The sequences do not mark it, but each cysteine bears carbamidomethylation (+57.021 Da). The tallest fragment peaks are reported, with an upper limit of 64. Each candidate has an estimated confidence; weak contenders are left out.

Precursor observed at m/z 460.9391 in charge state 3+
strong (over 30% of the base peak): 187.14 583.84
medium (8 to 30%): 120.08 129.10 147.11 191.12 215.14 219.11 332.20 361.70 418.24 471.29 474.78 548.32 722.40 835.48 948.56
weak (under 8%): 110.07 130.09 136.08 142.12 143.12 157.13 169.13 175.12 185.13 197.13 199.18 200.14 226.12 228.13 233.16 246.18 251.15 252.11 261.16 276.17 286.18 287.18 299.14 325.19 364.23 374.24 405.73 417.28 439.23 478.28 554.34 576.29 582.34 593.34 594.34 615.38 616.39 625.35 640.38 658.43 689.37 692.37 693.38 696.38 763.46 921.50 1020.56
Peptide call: TLAFLLHNPQVK
Match probability: 99%
Mods: none
Molecular formula: C65H105N17O16
Calculated mass: 1379.7925 Da
Error: +2.1 ppm
Intensity explained: 85%
Backbone bonds with an ion: 10 of 11
Species: Homo sapiens
Residues whose order the peaks leave open: H7-N8
Assignments: a2 = 187.14, y10^2 = 583.84, y6 = 722.40, y4 = 471.29, b2 = 215.14, int LAF = 332.20, y7 = 835.48, int AF = 219.11, y9^2 = 548.32, y8^2 = 474.78, y1-H2O = 129.10, F immonium = 120.08, int AF-CO = 191.12, y6^2 = 361.70, y7^2 = 418.24, y8 = 948.56, y1 = 147.11, y11^2 = 640.38, H immonium = 110.07, y2 = 246.18, y1-NH3 = 130.09, int QV-CO = 200.14, int FL = 261.16, int FL-CO = 233.16, b3 = 286.18, int HN = 252.11, int LA-CO = 157.13, int LH = 251.15, int PQ = 226.12, int LA = 185.13, int LLHN = 478.28, b2-H2O = 197.13, int QV = 228.13, int NPQV = 439.23, int LLH = 364.23, int PQV = 325.19, y3 = 374.24

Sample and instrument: The origin of the sample is Homo sapiens. Conditions of this sample: clinical group: histologically normal; time: fetal; material: testis; extract: SDS-PAGE gel protein fractionation; method: gel fractionation, LTQ Orbitrap Velos; fraction: 11. Peptides were fragmented with HCD.